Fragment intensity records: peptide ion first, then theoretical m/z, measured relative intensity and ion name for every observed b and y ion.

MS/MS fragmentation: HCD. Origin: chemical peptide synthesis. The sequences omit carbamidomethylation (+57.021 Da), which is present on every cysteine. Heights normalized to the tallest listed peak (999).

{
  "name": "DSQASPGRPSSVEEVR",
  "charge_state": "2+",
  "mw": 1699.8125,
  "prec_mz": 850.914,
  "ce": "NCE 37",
  "mz_values": [175.12, 203.07, 274.19, 331.12, 402.16, 403.23, 489.19, 532.27, 606.82, 631.34, 650.34, 685.85, 714.32, 718.37, 793.40, 799.37, 805.41, 902.46, 1169.55, 1298.60, 1427.64, 1526.71],
  "intensity_values": [383, 42, 723, 149, 149, 149, 42, 42, 85, 21, 64, 42, 21, 42, 999, 106, 42, 468, 21, 149, 298, 42],
  "ann": ["y1", "b2", "y2", "b3", "b4", "y3", "b5", "y4", "y11++", "y5", "y12++", "y13++", "b14++", "y6", "y15++", "b8", "y7", "y8", "b12", "b13", "b14", "b15"]
}

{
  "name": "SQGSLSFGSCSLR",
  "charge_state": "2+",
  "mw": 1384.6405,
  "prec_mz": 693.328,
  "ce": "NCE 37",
  "mz_values": [175.12, 216.10, 273.12, 288.20, 360.15, 375.24, 535.27, 622.30, 679.32, 826.39, 913.42, 1026.50, 1113.54, 1170.56],
  "intensity_values": [180, 460, 180, 40, 60, 60, 70, 90, 539, 509, 999, 300, 170, 749],
  "ann": ["y1", "b2", "b3", "y2", "b4", "y3", "y4", "y5", "y6", "y7", "y8", "y9", "y10", "y11"]
}

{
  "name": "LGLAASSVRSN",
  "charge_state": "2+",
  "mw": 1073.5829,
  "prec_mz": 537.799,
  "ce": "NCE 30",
  "mz_values": [133.06, 171.11, 284.20, 355.23, 376.19, 426.27, 452.75, 475.26, 481.26, 562.29, 649.33, 720.36, 791.40, 904.48, 961.51],
  "intensity_values": [20, 539, 440, 170, 70, 70, 70, 100, 70, 230, 889, 999, 859, 230, 490],
  "ann": ["y1", "b2", "b3", "b4", "y3", "b5", "y9++", "y4", "y10++", "y5", "y6", "y7", "y8", "y9", "y10"]
}

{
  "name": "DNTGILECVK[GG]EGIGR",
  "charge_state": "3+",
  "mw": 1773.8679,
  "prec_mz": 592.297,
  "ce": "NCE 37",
  "mz_values": [175.12, 230.08, 232.14, 331.12, 345.22, 387.22, 388.15, 402.25, 436.75, 501.23, 516.77, 531.29, 637.83, 773.43, 872.49, 1032.53, 1161.57, 1274.65, 1387.74],
  "intensity_values": [170, 480, 350, 70, 110, 90, 80, 909, 50, 20, 120, 999, 60, 889, 390, 559, 340, 150, 20],
  "ann": ["y1", "b2", "y2", "b3", "y3", "y6++", "b4", "y4", "y7++", "b5", "y8++", "y5", "y10++", "y6", "y7", "y8", "y9", "y10", "y11"]
}

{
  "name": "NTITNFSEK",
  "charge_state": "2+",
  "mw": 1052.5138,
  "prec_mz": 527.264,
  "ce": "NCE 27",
  "mz_values": [147.11, 216.10, 276.16, 329.18, 363.19, 419.72, 430.23, 470.24, 510.26, 624.30, 725.35, 838.43, 939.48],
  "intensity_values": [140, 370, 20, 60, 70, 20, 20, 30, 110, 140, 999, 849, 50],
  "ann": ["y1", "b2", "y2", "b3", "y3", "y7++", "b4", "y8++", "y4", "y5", "y6", "y7", "y8"]
}

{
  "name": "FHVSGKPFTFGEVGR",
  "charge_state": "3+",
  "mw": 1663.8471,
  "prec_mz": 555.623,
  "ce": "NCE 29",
  "mz_values": [175.12, 232.14, 285.13, 331.21, 377.21, 384.20, 450.74, 460.25, 471.24, 501.26, 505.26, 517.27, 569.31, 574.80, 597.82, 641.33, 656.35, 664.34, 667.83, 690.87, 717.36, 759.40, 765.39, 900.47, 912.46, 1009.51, 1194.63],
  "intensity_values": [50, 20, 999, 70, 50, 250, 50, 40, 30, 60, 160, 310, 50, 10, 220, 380, 50, 280, 20, 709, 30, 40, 280, 20, 100, 579, 30],
  "ann": ["y1", "y2", "b2", "y3", "b7++", "b3", "b8++", "y4", "b4", "b9++", "y9++", "y5", "y10++", "b10++", "y11++", "y12++", "b6", "y6", "b12++", "y13++", "b13++", "y14++", "y7", "b8", "y8", "y9", "y11"]
}

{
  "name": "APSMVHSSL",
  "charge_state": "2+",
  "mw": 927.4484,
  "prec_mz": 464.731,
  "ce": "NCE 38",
  "mz_values": [110.07, 132.10, 169.10, 219.13, 256.13, 429.21, 443.22, 486.24, 623.30, 673.33, 760.37, 857.42],
  "intensity_values": [999, 180, 350, 190, 80, 190, 849, 20, 10, 130, 460, 40],
  "ann": ["immonium H", "y1", "b2", "y2", "b3", "y8++", "y4", "b5", "b6", "y6", "y7", "y8"]
}

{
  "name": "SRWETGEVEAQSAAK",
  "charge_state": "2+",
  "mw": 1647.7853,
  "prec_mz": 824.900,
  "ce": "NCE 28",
  "mz_values": [147.11, 218.15, 244.14, 289.19, 376.22, 504.28, 537.75, 559.26, 573.26, 575.31, 637.29, 680.81, 704.36, 803.43, 846.37, 945.44, 989.49, 1074.49, 1090.54, 1145.52, 1273.58, 1360.61, 1405.66, 1431.65, 1502.69],
  "intensity_values": [699, 879, 170, 470, 729, 130, 390, 400, 490, 539, 340, 529, 140, 210, 529, 739, 140, 999, 390, 759, 669, 450, 180, 879, 869],
  "ann": ["y1", "y2", "b2", "y3", "y4", "y5", "b9++", "b4", "b10++", "y6", "b11++", "b12++", "y7", "y8", "b7", "b8", "y10", "b9", "y11", "b10", "b11", "b12", "y13", "b13", "b14"]
}

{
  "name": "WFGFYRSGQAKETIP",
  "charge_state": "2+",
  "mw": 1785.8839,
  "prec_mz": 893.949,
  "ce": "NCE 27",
  "mz_values": [116.07, 229.15, 334.15, 391.18, 664.83, 729.35, 779.88, 836.42, 1129.52, 1200.56, 1457.70],
  "intensity_values": [90, 70, 150, 150, 100, 290, 450, 999, 130, 160, 60],
  "ann": ["y1", "y2", "b2", "b3", "b11++", "b12++", "b13++", "b14++", "b9", "b10", "b12"]
}

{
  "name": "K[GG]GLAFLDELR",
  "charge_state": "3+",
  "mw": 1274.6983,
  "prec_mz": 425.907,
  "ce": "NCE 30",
  "mz_values": [175.12, 266.64, 288.20, 300.17, 323.18, 413.25, 417.25, 484.29, 532.27, 631.36, 645.36, 744.44, 792.43, 863.46],
  "intensity_values": [100, 20, 240, 50, 30, 160, 240, 300, 999, 509, 390, 20, 120, 30],
  "ann": ["y1", "y4++", "y2", "b2", "y5++", "b3", "y3", "b4", "y4", "b5", "y5", "b6", "y6", "y7"]
}